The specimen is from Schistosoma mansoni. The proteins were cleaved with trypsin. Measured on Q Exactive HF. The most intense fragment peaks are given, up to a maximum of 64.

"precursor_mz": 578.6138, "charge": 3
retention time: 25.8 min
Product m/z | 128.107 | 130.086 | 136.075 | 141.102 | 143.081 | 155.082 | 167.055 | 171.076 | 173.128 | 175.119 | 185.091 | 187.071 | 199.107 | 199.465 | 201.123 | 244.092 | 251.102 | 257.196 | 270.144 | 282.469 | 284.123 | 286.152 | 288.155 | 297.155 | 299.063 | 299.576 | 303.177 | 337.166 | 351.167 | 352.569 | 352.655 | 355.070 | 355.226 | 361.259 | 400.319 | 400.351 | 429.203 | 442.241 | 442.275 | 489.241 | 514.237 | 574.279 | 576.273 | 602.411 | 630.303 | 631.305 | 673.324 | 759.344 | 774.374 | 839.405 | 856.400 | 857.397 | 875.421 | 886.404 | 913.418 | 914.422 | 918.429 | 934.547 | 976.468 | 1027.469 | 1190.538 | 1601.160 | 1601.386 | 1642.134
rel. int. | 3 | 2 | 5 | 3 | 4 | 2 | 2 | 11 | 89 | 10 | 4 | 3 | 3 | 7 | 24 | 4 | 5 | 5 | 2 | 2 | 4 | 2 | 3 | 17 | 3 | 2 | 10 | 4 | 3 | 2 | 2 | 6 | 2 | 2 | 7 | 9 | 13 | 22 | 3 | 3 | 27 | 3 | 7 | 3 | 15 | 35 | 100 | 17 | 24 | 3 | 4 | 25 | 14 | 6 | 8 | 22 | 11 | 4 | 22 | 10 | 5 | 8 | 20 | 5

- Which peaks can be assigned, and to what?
  y6 673.324; a2 173.128; y7 774.374; b2 201.123; y9 976.468; int PAQ 297.155; b7 630.303; y8 875.421; y2 303.177; y1 175.119; y5 576.273; y6++ 337.166; int SP 185.091; b3 288.155; int TP 199.107; int GE 187.071; y4 489.241; y2-NH3 286.152; b3-H2O 270.144

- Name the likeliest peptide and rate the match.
  #1 SISSSPAQTTTPSGEQR [secure]